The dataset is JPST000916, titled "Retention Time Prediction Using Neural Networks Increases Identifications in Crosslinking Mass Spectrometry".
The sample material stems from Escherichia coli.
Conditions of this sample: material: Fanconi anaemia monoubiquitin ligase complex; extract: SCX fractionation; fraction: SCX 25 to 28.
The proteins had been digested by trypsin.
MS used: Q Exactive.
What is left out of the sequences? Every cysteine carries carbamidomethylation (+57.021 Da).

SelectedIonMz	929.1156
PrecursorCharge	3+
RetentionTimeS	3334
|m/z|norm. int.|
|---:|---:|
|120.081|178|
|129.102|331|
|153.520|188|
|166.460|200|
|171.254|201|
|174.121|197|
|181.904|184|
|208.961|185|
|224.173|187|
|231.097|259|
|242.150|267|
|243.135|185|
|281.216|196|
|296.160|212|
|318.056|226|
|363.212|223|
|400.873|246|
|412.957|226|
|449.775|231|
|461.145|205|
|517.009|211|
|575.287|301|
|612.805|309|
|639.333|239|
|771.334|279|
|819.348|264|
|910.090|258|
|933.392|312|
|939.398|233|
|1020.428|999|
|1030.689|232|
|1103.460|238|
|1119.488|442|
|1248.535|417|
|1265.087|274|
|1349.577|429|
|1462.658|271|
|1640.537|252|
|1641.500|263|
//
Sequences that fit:
1) QLAAVAHSLEM(ox)GVLTEVSNEEEQER (fairly high, 90%)
Modifications: oxidation on M11 | Chemical formula: C115H189N33O45S | Calculated monoisotopic mass: 2784.3236 Da | Precursor error: +0.5 ppm | Intensity explained: 46% | Bond coverage: 9 of 24 | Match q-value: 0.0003 | Stretches of unproven order: Q1-L2, A3-G12, E20-R25
Explained peaks: 819.348 -> y6 | 933.392 -> y7 | 1020.428 -> y8 | 1119.488 -> y9 | 1248.535 -> y10 | 1349.577 -> y11 | 1462.658 -> y12 | 242.150 -> b2 | 612.805 -> b12^2 | 939.398 -> y16-NH3^2 | 296.160 -> b3-NH3 | 575.287 -> b11-H2O^2 | 231.097 -> int TE | 243.135 -> int LE